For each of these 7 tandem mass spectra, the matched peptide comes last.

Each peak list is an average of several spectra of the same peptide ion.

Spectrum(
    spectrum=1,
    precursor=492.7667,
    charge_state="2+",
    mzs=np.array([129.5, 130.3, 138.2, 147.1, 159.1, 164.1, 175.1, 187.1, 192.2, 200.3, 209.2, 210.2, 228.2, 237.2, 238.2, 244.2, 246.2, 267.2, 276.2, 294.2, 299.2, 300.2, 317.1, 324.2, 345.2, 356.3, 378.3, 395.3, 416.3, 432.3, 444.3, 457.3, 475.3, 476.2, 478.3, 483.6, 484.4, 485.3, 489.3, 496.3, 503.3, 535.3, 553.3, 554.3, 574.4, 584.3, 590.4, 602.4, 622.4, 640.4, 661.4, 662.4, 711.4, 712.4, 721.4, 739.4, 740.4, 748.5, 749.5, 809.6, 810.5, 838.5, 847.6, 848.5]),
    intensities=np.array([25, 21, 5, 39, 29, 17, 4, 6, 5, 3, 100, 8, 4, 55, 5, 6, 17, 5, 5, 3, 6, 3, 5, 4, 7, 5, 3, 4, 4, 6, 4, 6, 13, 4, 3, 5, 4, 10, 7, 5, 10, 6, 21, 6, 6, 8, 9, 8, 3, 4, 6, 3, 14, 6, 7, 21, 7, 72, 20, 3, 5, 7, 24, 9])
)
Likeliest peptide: HVSATGWVK
P(correct): 0.99
Fragment ions: y1 (147.1) | imm W (159.1) | a2 (209.2) | y2-18 (228.2) | b2 (237.2) | y2 (246.2) | b3 (324.2) | b4 (395.3) | y3 (432.3) | b5-18 (478.3) | y4 (489.3) | b5 (496.3) | b6-18 (535.3) | b6 (553.3) | b6+i (554.3) | y5 (590.4) | y6 (661.4) | a7 (711.4) | b7-18 (721.4) | b7 (739.4) | b7+i (740.4) | y7 (748.5) | y7+i (749.5) | a8 (810.5) | b8 (838.5) | y8 (847.6) | y8+i (848.5)

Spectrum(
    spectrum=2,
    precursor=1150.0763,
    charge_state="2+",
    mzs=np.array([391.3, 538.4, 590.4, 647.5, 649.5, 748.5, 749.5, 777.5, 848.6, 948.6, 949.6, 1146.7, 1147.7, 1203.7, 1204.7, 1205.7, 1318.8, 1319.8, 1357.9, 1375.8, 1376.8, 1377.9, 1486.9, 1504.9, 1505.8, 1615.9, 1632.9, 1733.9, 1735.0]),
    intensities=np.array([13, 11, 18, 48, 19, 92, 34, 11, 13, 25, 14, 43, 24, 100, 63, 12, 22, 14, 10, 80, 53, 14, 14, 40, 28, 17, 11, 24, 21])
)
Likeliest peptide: GTIFFTQEGDGPTTVTGSVSGLK
P(correct): 0.99
Protein's organism: Zea mays
Fragment ions: a4 (391.3) | a5 (538.4) | y6 (590.4) | y7 (647.5) | b6-18 (649.5) | y8 (748.5) | y8+i (749.5) | b7-18 (777.5) | y10 (948.6) | y10+i (949.6) | y12 (1146.7) | y12+i (1147.7) | y13 (1203.7) | y13+i (1204.7) | y14 (1318.8) | y14+i (1319.8) | y15-18 (1357.9) | y15 (1375.8) | y15+i (1376.8) | y16-18 (1486.9) | y16 (1504.9) | y16+i (1505.8) | y17-17 (1615.9) | y17 (1632.9) | y18 (1733.9) | y18+i (1735.0)

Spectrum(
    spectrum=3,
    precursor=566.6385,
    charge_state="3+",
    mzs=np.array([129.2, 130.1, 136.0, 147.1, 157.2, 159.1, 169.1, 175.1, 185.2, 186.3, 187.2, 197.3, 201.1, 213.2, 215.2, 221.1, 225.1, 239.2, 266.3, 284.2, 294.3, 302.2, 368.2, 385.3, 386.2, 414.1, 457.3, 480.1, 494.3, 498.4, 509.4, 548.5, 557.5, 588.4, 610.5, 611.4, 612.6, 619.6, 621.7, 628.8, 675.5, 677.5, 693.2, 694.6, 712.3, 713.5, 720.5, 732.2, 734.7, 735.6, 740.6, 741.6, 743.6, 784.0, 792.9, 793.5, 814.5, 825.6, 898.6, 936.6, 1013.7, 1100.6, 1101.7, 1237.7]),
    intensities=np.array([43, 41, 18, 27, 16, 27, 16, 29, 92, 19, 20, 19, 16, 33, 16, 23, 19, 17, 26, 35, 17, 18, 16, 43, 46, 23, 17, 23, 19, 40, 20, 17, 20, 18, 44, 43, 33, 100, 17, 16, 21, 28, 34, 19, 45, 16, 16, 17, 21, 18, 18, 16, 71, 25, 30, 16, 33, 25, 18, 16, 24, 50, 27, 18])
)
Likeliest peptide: IVTFHSDWTLLTHK
P(correct): 0.99
Fragment ions: y1-18 (129.2) | y1 (147.1) | imm W (159.1) | a2 (185.2) | b2 (213.2) | y2-18 (266.3) | y2 (284.2) | y3-17 (368.2) | y3 (385.3) | y4 (498.4) | y10-18^2 (610.5) | y5 (611.4) | y10^2 (619.6) | y11^2 (693.2) | y6 (712.3) | y6+i (713.5) | y12^2 (743.6) | y13-18^2 (784.0) | y13^2 (792.9) | y7 (898.6) | y8 (1013.7) | y9 (1100.6) | y9+i (1101.7) | y10 (1237.7)

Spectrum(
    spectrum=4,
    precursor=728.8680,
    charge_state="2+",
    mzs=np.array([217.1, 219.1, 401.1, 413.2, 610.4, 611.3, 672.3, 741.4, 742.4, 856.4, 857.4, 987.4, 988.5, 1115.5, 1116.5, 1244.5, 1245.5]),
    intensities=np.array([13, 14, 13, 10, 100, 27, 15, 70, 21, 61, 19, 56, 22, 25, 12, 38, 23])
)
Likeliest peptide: IVEQMDMPLPGAR
P(correct): 0.99
Fragment ions: y6 (610.4) | y6+i (611.3) | y12^2 (672.3) | y7 (741.4) | y7+i (742.4) | y8 (856.4) | y8+i (857.4) | y9 (987.4) | y9+i (988.5) | y10 (1115.5) | y10+i (1116.5) | y11 (1244.5) | y11+i (1245.5)

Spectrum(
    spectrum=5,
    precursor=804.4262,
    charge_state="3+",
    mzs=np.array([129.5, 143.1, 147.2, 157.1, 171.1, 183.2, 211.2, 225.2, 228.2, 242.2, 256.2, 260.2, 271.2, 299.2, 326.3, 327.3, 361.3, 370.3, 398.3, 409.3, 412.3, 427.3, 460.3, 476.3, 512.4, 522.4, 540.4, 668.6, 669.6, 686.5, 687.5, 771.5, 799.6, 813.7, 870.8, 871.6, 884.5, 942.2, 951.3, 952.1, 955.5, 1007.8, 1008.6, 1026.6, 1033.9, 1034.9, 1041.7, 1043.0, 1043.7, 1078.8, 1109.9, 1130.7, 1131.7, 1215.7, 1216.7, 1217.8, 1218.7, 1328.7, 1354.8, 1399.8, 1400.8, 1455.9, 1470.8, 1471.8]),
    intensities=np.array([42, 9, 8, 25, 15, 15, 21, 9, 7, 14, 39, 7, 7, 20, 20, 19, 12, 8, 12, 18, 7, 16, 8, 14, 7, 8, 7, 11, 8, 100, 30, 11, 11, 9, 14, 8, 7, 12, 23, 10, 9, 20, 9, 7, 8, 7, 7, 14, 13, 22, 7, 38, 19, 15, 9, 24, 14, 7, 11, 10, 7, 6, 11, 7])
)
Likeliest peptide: GVVAALC[Carbamidomethyl]DVATHSPYAIPIDTIK
P(correct): 0.99
Fragment ions: y1 (147.2) | b2 (157.1) | a3 (228.2) | y2-18 (242.2) | b3 (256.2) | y2 (260.2) | a4 (299.2) | y3 (361.3) | a5 (370.3) | b5 (398.3) | y4 (476.3) | y6 (686.5) | y6+i (687.5) | b15^2 (771.5) | y7 (799.6) | y15^2 (813.7) | y17-18^2 (942.2) | y17^2 (951.3) | y18^2 (1007.8) | y19^2 (1043.0) | y20^2 (1078.8) | y10 (1130.7) | y10+i (1131.7) | y11 (1217.8) | y11+i (1218.7) | y12 (1354.8) | y13 (1455.9)

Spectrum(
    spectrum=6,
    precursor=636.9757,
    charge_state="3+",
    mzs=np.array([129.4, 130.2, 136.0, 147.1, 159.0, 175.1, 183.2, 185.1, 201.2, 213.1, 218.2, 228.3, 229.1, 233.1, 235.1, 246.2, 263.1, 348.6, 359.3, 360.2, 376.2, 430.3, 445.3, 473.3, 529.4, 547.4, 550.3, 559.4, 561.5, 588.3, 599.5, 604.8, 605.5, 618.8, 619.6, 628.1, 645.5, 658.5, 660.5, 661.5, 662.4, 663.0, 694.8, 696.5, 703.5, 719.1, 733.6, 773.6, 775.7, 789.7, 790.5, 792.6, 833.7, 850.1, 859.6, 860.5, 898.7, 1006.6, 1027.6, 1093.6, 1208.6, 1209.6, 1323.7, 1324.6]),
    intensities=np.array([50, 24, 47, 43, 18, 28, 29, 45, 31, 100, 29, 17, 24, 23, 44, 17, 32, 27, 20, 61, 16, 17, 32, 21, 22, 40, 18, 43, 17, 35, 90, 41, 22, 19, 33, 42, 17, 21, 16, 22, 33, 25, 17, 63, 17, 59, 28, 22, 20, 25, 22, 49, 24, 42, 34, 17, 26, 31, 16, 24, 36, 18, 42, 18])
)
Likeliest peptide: IPDFLDN[Deamidated]SFYHNNLAK
P(correct): 0.99
Fragment ions: imm Y (136.0) | y1 (147.1) | a2 (183.2) | y2-17 (201.2) | y2 (218.2) | y7^2 (430.3) | y4 (445.3) | b4 (473.3) | y9^2 (547.4) | y5 (559.4) | y15^3 (599.5) | y10^2 (604.8) | y11^2 (662.4) | y6 (696.5) | y12^2 (719.1) | y13^2 (792.6) | y14^2 (850.1) | y7 (859.6) | y7+i (860.5) | y15^2 (898.7) | y8 (1006.6) | y9 (1093.6) | y10 (1208.6) | y10+i (1209.6) | y11 (1323.7) | y11+i (1324.6)

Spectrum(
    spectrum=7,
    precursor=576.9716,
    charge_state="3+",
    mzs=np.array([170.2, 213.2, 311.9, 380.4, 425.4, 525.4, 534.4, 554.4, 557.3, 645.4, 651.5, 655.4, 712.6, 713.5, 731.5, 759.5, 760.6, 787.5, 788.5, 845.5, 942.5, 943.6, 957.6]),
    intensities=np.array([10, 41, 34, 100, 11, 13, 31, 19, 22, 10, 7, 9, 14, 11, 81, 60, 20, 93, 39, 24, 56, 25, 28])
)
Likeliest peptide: IRPWPHPDPVEVMR
P(correct): 0.90
Fragment ions: a4 (525.4) | y4 (534.4) | b12^2 (712.6) | a6 (759.5) | b6 (787.5) | b6+i (788.5) | y7 (845.5) | y8 (942.5) | y8+i (943.6)

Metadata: The sample under study is from Zea mays. Method used for fragmentation: HCD. The fragment scans are low resolution (about ±0.5 m/z).